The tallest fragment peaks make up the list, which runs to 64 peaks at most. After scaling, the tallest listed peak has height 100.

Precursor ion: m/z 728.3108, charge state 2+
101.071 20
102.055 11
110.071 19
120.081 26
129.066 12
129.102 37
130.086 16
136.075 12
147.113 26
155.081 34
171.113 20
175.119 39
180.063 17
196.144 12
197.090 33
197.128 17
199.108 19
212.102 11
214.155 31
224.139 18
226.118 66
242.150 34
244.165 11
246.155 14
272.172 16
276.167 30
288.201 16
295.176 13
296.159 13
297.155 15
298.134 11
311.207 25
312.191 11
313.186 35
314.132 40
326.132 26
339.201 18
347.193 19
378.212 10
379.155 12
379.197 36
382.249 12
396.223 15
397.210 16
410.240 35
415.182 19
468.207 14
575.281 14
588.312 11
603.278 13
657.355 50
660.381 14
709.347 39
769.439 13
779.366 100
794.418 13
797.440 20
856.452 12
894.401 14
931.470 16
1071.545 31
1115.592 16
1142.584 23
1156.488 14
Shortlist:
1. NGQDFDPYQDTR, 0.90
PTMs: none; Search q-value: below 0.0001; Protein match: Neural cell adhesion molecule L1-like protein (chl1b, A0A8M6YZS5); Protein positions: 80-91
Assignments: 175.119 [y1]; 276.167 [y2]; 779.366 [y6]; 894.401 [y7]; 1156.488 [y9]; 101.071 [immonium Q]; 120.081 [immonium F]; 136.075 [immonium Y]
Probably co-isolated: TPLAGGTGTTPEVPR, 2+, precursor 727.39. Ions: 199.108 [b2]; 272.172 [y2]; 312.191 [b3]; 856.452 [y8]; 1071.545 [y11]; 1142.584 [y12]

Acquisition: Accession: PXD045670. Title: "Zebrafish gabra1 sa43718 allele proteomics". The sample derives from Danio rerio. The sample: material: whole brain homogenate. Cleaved with trypsin. What were the spectra measured on? Q Exactive.